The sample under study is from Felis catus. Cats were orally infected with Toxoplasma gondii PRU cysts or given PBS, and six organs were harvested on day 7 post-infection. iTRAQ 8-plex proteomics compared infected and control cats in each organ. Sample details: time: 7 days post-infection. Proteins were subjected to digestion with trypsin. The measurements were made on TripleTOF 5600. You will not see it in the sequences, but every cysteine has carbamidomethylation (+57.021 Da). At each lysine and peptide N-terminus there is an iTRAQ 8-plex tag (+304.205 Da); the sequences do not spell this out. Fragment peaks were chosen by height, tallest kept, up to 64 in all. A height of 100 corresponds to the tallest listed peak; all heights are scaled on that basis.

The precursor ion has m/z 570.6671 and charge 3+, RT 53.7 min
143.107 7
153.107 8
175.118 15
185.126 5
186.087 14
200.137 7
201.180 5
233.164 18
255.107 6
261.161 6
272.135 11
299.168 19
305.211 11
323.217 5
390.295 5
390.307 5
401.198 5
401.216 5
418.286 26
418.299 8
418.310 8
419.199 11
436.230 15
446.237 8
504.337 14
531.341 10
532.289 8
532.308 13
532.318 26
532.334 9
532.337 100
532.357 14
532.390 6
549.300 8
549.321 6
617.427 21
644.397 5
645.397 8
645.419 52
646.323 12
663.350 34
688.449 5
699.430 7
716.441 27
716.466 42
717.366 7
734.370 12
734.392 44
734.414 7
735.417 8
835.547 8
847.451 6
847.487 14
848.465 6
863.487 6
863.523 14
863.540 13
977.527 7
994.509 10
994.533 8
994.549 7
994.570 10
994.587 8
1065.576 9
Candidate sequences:
* LNLAFIANLFNR	99%
Calculated monoisotopic mass: 1708.9931 Da | Error: -8.0 ppm | Protein: Lymphocyte cytosolic protein 1 (LCP1, A0ABI7ZKA3) | Protein positions: 486-497 | Taxon: Felis catus | Precursor neutral mass: 1708.979 Da
Fragment annotation: 175.118 (y1), 436.230 (y3), 549.321 (y4), 663.350 (y5), 734.392 (y6), 847.487 (y7), 994.549 (y8), 1065.576 (y9), 418.299 (b1), 532.337 (b2), 645.419 (b3), 716.466 (b4), 863.523 (b5), 272.135 (y2-NH3), 419.199 (y3-NH3), 532.289 (y4-NH3), 646.323 (y5-NH3), 717.366 (y6-NH3), 977.527 (y8-NH3), 699.430 (b4-NH3), 390.307 (a1), 504.337 (a2), 617.427 (a3), 185.126 (LA internal), 186.087 (AN internal), 233.164 (FI-CO internal), 261.161 (FI internal), 299.168 (NLA internal), 446.237 (NLAF internal), 305.211 (tag ion)